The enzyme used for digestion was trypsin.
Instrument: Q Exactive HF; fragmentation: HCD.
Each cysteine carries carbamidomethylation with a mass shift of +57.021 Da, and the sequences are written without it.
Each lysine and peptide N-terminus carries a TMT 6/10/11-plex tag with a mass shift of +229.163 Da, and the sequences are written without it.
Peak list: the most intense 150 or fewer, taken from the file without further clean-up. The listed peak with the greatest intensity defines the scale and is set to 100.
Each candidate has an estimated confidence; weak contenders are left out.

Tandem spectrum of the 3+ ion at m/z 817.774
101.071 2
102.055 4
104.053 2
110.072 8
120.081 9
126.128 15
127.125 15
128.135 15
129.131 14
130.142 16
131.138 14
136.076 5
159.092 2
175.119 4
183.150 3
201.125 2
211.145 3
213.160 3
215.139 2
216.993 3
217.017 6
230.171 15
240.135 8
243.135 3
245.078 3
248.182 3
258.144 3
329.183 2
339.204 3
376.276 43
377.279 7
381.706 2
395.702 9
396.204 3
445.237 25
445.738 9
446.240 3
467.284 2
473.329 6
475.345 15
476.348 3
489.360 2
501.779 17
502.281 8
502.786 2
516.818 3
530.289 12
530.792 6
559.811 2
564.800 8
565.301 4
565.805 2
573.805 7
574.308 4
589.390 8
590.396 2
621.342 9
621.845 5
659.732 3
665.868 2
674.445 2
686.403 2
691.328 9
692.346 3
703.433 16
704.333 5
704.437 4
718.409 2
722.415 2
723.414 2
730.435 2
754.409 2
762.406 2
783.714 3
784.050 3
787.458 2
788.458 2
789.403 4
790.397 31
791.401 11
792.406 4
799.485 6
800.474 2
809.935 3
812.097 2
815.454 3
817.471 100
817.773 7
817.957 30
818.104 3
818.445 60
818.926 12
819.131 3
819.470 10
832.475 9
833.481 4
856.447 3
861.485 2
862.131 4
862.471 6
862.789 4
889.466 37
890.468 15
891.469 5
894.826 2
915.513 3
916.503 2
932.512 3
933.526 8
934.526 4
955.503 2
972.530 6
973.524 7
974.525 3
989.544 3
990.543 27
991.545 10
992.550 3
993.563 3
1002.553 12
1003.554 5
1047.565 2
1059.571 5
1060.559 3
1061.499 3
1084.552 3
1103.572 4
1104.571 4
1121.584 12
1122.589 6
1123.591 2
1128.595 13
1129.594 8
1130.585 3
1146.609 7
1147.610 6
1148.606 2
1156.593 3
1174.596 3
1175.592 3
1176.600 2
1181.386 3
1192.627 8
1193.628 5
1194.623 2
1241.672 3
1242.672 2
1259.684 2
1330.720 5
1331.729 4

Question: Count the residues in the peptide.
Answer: Its length is 19 residues.

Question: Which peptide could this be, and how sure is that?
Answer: {"TECAVVLGSLAMGTENNVK": "firm"}

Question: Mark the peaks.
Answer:
* 376.276 = y1
* 889.466 = b6
* 790.397 = b5
* 990.543 = y7
* 703.433 = y4
* 130.142 = reporter
* 127.125 = reporter
* 230.171 = cleaved tag
* 128.135 = reporter
* 126.128 = reporter
* 890.468 = b6 isotope
* 475.345 = y2
* 129.131 = reporter
* 131.138 = reporter
* 1128.595 = b9-H2O
* 1121.584 = y8
* 1002.553 = b7
* 791.401 = b5 isotope
* 991.545 = y7 isotope
* 691.328 = b4
* 832.475 = y5
* 933.526 = y6
* 1192.627 = y9
* 589.390 = y3
* 1129.594 = b9-H2O isotope
* 240.135 = int. LGS-H2O
* 973.524 = y7-NH3
* 1146.609 = b9
* 817.773 = parent+++
* 377.279 = y1 isotope
* 1122.589 = y8 isotope
* 972.530 = y7-H2O
* 1147.610 = b9 isotope
* 1003.554 = b7 isotope
* 1330.720 = b11
* 891.469 = b6 2nd isotope
* 1193.628 = y9 isotope
* 1059.571 = b8
* 1104.571 = y8-NH3
* 934.526 = y6 isotope
* 792.406 = b5 2nd isotope
* 833.481 = y5 isotope
* 704.437 = y4 isotope
* 102.055 = E immonium
* 1331.729 = b11 isotope
* 1103.572 = y8-H2O
* 1175.592 = y9-NH3
* 258.144 = int. LGS
* 993.563 = y7 3rd isotope
* 992.550 = y7 2nd isotope
* 818.104 = parent+++ isotope
* 1174.596 = y9-H2O
* 1241.672 = b10-H2O
* 815.454 = y5-NH3
* 213.160 = int. VL
* 915.513 = y6-H2O
* 476.348 = y2 isotope
* 974.525 = y7-NH3 isotope
* 916.503 = y16++
* 1148.606 = b9 2nd isotope
* 1176.600 = y9-NH3 isotope
* 329.183 = int. GSLA
* 590.396 = y3 isotope
* 1123.591 = y8 2nd isotope
* 1259.684 = b10
* 104.053 = M immonium
* 1242.672 = b10-H2O isotope
* 1194.623 = y9 2nd isotope
* 686.403 = y4-NH3
* 201.125 = int. SL
* 762.406 = a5

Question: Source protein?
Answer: Armadillo repeat-containing protein 8 (Armc8, F1M943), residues 81 to 99; the same sequence is also encoded elsewhere (other genes: 1).

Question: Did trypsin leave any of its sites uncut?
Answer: Zero missed sites.

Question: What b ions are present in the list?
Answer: b4, b5, b6, b7, b8, b9, b10 and b11.